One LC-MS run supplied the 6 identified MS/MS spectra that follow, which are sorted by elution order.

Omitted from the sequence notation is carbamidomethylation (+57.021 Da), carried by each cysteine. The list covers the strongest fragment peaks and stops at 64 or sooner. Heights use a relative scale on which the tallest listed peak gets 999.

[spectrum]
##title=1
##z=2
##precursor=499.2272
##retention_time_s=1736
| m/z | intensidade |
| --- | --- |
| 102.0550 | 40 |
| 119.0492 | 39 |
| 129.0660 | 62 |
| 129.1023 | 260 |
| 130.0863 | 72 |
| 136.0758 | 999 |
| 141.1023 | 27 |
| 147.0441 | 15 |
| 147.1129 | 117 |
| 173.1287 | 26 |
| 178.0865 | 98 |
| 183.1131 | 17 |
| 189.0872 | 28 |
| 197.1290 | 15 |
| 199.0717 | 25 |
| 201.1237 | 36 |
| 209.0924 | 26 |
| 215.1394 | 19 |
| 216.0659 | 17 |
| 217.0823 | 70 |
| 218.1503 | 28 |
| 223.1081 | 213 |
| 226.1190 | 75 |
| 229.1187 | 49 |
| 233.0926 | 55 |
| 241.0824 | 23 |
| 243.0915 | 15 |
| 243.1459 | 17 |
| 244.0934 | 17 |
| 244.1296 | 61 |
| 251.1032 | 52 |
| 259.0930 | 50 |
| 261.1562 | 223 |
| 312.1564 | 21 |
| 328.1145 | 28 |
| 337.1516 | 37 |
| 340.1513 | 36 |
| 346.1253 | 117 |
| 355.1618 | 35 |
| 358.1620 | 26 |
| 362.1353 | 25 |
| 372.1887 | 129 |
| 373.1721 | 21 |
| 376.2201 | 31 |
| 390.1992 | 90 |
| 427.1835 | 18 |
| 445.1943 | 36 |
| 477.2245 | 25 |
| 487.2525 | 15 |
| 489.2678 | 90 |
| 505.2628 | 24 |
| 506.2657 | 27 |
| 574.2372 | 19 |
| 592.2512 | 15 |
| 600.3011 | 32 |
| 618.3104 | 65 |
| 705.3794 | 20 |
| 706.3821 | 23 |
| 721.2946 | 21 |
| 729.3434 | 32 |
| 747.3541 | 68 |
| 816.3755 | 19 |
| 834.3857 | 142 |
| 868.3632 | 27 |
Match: YSEEVENK
Reliability: high, 99%
Other possibilities: nothing close
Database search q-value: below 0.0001
Species: Fusobacterium nucleatum
Precursor neutral mass: 996.440 Da
What each peak is: 102.0550 (imm. E), 129.1023 (y1-H2O), 130.0863 (y1-NH3), 136.0758 (imm. Y), 147.1129 (y1), 189.0872 (internal SE-CO), 199.0717 (internal SE-H2O), 201.1237 (internal EV-CO), 217.0823 (internal SE), 223.1081 (a2), 229.1187 (internal EV), 233.0926 (b2-H2O), 241.0824 (internal EE-H2O), 243.1459 (y2-H2O), 244.0934 (internal EN), 244.1296 (y2-NH3), 251.1032 (b2), 259.0930 (internal EE), 261.1562 (y2), 328.1145 (internal SEE-H2O), 340.1513 (internal EEV-H2O), 346.1253 (internal SEE), 358.1620 (internal EEV), 362.1353 (b3-H2O), 372.1887 (y3-H2O), 373.1721 (y3-NH3), 390.1992 (y3), 445.1943 (internal SEEV), 489.2678 (y4), 600.3011 (y5-H2O), 618.3104 (y5), 729.3434 (y6-H2O), 747.3541 (y6), 816.3755 (y7-H2O), 834.3857 (y7)

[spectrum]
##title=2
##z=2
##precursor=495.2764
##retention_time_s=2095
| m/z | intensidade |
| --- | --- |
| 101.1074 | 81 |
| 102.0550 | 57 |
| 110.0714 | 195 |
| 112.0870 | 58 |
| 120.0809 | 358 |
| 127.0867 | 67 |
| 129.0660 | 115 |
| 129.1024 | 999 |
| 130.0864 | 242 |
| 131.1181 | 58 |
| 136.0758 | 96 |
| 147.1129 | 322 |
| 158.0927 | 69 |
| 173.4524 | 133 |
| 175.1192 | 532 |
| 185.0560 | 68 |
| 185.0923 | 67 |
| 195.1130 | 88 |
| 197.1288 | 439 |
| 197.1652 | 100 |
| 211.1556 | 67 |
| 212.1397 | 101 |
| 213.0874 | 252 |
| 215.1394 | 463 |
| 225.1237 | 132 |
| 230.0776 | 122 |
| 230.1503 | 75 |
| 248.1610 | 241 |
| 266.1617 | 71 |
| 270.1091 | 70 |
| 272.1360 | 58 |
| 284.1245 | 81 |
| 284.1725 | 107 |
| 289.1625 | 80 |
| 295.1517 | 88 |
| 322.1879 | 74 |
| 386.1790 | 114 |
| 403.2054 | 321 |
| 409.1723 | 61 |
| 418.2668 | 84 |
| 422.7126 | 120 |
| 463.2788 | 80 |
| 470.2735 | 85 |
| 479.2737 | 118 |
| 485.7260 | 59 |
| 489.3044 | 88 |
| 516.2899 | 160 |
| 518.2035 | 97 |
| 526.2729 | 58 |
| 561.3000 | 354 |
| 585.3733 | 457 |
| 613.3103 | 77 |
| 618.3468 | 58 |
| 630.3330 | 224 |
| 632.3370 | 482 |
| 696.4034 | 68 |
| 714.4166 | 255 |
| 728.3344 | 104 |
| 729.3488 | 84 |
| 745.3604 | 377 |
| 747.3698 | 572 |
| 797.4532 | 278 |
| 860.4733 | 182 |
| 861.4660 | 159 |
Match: KM(+15.99)EPLTVR
Reliability: high, 99%
Other possibilities: nothing close
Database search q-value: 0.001
Species: Fusobacterium nucleatum
Precursor neutral mass: 988.538 Da
What each peak is: 101.1074 (a1), 102.0550 (imm. E), 112.0870 (imm. R-NH3), 158.0927 (y1-NH3), 175.1192 (y1), 212.1397 (b2-CH4SO), 422.7126 (y7-NH3++), 463.2788 (precursor-CH4SO++), 585.3733 (y5), 696.4034 (y6-H2O), 714.4166 (y6), 797.4532 (y7-CH4SO), 861.4660 (y7)
Probable second peptide in the scan: KLEEAGLTK [z=2] - 147.1129 (y1), 248.1610 (y2), 418.2668 (y4), 489.3044 (y5), 618.3468 (y6), 860.4733 (y8)

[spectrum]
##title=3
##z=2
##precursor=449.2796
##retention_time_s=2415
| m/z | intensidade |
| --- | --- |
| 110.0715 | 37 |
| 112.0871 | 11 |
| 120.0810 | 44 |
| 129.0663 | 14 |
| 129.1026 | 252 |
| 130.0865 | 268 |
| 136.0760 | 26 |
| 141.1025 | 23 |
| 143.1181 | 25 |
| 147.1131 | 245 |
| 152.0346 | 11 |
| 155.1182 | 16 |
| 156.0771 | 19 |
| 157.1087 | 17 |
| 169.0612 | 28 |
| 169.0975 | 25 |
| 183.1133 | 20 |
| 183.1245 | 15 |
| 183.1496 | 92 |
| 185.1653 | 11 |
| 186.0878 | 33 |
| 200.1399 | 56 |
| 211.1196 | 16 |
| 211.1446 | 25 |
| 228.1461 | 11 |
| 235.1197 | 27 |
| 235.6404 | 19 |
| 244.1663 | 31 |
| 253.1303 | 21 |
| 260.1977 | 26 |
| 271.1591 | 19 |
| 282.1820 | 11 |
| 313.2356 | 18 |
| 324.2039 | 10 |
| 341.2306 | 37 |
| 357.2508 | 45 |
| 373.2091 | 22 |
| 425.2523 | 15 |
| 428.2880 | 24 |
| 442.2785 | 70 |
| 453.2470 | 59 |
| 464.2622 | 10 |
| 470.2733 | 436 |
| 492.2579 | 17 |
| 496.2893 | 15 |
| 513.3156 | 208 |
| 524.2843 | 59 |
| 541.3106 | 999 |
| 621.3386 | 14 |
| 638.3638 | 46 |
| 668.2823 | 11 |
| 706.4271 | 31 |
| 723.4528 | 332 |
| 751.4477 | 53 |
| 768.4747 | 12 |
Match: RALEAPIK
Reliability: high, 99%
Other possibilities: nothing close
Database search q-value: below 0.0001
Species: Fusobacterium nucleatum
Precursor neutral mass: 896.545 Da
What each peak is: 112.0871 (imm. R-NH3), 129.1026 (y1-H2O), 130.0865 (y1-NH3), 141.1025 (internal AP-CO), 147.1131 (y1), 169.0975 (internal AP), 183.1496 (internal PI-CO), 211.1196 (b2-NH3), 211.1446 (internal PI), 228.1461 (b2), 235.6404 (b4++), 260.1977 (y2), 271.1591 (b5++), 282.1820 (internal API), 313.2356 (a3), 324.2039 (b3-NH3), 341.2306 (b3), 357.2508 (y3), 428.2880 (y4), 442.2785 (a4), 453.2470 (b4-NH3), 470.2733 (b4), 513.3156 (a5), 524.2843 (b5-NH3), 541.3106 (b5), 621.3386 (b6-NH3), 638.3638 (b6), 723.4528 (a7), 751.4477 (b7)

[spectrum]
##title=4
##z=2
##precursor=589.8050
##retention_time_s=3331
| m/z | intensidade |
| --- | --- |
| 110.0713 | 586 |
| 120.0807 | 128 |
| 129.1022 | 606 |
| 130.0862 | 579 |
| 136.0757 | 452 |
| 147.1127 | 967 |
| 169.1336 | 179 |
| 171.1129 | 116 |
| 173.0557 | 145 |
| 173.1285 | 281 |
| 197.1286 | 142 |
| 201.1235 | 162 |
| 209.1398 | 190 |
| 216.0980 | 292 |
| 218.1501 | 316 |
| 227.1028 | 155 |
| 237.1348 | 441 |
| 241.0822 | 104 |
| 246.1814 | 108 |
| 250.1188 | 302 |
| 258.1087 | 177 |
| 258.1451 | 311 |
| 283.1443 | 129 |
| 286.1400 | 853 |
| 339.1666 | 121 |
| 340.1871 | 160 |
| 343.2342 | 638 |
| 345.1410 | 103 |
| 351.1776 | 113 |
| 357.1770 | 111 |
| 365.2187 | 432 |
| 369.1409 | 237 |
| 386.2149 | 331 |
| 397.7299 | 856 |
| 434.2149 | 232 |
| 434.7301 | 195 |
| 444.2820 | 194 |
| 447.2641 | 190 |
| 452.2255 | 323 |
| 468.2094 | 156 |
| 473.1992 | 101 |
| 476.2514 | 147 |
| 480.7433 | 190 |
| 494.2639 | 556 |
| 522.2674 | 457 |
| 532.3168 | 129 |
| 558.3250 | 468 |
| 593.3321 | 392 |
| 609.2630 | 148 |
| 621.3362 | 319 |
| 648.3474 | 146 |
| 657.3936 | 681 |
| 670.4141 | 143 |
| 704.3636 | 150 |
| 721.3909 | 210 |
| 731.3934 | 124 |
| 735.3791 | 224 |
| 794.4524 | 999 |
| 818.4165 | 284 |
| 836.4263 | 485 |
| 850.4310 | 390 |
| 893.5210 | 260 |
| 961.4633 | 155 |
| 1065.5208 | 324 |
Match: ISQEQVEFAK
Reliability: high, 99%
Other possibilities: nothing close
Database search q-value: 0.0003
Species: Fusobacterium nucleatum
Precursor neutral mass: 1177.595 Da
What each peak is: 120.0807 (imm. F), 129.1022 (y1-H2O), 130.0862 (y1-NH3), 147.1127 (y1), 173.1285 (a2), 201.1235 (b2), 218.1501 (y2), 339.1666 (internal EQV-H2O), 345.1410 (internal SQE), 357.1770 (internal EQV), 365.2187 (y3), 473.1992 (internal SQEQ), 476.2514 (y4-H2O), 480.7433 (y8-H2O++), 494.2639 (y4), 593.3321 (y5), 704.3636 (y6-NH3), 721.3909 (y6), 850.4310 (y7), 961.4633 (b8), 1065.5208 (y9)
Probable second peptide in the scan: DGLVHVNTPVK [z=2] - 173.0557 (b2), 246.1814 (y2), 286.1400 (b3), 343.2342 (y3), 444.2820 (y4), 522.2674 (b5), 558.3250 (y5), 621.3362 (b6), 657.3936 (y6), 735.3791 (b7), 794.4524 (y7), 836.4263 (b8), 893.5210 (y8)

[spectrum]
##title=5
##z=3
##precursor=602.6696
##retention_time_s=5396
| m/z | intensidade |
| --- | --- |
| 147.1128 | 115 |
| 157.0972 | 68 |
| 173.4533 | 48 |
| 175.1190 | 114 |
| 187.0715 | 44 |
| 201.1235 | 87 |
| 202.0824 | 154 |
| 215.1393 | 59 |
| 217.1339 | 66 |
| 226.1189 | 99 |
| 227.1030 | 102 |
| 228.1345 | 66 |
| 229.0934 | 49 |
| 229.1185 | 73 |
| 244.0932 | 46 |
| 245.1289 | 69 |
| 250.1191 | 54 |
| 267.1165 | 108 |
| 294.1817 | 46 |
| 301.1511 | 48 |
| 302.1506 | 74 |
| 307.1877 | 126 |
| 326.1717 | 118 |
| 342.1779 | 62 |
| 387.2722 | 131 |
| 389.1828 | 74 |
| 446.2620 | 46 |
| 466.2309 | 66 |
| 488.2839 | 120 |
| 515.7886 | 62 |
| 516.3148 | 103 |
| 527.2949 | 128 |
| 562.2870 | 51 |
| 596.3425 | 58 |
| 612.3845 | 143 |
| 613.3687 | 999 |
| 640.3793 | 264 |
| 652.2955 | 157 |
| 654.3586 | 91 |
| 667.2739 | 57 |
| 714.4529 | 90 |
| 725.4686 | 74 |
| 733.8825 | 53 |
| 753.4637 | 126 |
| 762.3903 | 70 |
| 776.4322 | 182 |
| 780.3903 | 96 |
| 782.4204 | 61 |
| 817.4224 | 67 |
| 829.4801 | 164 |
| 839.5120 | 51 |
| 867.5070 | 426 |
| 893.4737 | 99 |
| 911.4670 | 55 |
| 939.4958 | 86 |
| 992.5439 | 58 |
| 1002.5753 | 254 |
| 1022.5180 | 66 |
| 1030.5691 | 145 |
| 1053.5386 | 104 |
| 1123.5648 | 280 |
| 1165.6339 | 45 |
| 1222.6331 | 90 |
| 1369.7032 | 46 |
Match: IREQLLNYYPEVIR
Reliability: high, 99%
Other possibilities: nothing close
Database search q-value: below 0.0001
Species: Fusobacterium nucleatum
Precursor neutral mass: 1804.987 Da
What each peak is: 175.1190 (y1), 201.1235 (internal EV-CO), 227.1030 (internal PE), 228.1345 (internal LN), 229.1185 (internal EV), 307.1877 (y5++), 326.1717 (internal PEV), 387.2722 (y3), 515.7886 (b8++), 516.3148 (y4), 527.2949 (b4), 596.3425 (y5-NH3), 612.3845 (a5), 613.3687 (y5), 640.3793 (b5), 725.4686 (a6), 753.4637 (b6), 776.4322 (y6), 839.5120 (a7), 867.5070 (b7), 939.4958 (y7), 1002.5753 (a8), 1030.5691 (b8), 1053.5386 (y8)
Probable second peptide in the scan: VGEGPFVTEIKGEFGDK [z=3] - 147.1128 (y1), 157.0972 (b2), 466.2309 (y4), 652.2955 (y6), 780.3903 (y7), 893.4737 (y8), 1022.5180 (y9), 1123.5648 (y10), 1222.6331 (y11), 1369.7032 (y12)

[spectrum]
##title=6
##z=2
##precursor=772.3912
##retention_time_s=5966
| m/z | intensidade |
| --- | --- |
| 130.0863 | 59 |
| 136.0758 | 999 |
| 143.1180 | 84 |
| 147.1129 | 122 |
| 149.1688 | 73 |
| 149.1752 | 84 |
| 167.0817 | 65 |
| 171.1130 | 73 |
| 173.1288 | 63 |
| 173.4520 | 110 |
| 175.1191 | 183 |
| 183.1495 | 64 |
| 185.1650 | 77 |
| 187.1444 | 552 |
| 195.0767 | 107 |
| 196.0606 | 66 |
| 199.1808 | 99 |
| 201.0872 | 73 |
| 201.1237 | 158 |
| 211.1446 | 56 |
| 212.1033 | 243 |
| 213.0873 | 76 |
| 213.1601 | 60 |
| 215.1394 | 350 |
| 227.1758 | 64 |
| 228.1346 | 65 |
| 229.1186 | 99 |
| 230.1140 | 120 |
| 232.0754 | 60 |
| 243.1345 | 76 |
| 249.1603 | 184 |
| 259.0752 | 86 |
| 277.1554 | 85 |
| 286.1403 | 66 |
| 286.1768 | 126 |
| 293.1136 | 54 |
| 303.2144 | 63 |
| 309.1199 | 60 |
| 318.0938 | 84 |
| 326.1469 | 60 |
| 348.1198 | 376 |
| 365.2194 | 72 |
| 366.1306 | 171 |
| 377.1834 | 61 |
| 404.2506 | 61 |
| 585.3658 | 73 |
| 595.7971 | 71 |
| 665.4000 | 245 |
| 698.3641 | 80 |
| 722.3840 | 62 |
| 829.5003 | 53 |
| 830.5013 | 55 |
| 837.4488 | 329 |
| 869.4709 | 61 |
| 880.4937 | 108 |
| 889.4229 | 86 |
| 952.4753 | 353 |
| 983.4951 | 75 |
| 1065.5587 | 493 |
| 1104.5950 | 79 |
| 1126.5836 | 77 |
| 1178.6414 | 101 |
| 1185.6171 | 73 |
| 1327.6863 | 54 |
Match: DSYILDGDIYLTR
Reliability: fairly high, 90%
Other possibilities: nothing close
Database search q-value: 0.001
Species: Fusobacterium nucleatum
Precursor neutral mass: 1542.768 Da
What each peak is: 136.0758 (imm. Y), 175.1191 (y1), 286.1403 (internal LDG), 348.1198 (b3-H2O), 366.1306 (b3), 665.4000 (y5), 837.4488 (y7), 952.4753 (y8), 1065.5587 (y9), 1178.6414 (y10)

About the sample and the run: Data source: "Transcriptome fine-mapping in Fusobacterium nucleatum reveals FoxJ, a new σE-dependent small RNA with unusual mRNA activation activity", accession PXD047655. Taxonomy: Fusobacterium nucleatum subsp. nucleatum ATCC 23726. The sample: strain: ATCC 23726; material: cells; genome: NZ_CP028109.1. Cleaved with trypsin. Recorded with HCD fragmentation (instrument: Orbitrap Fusion).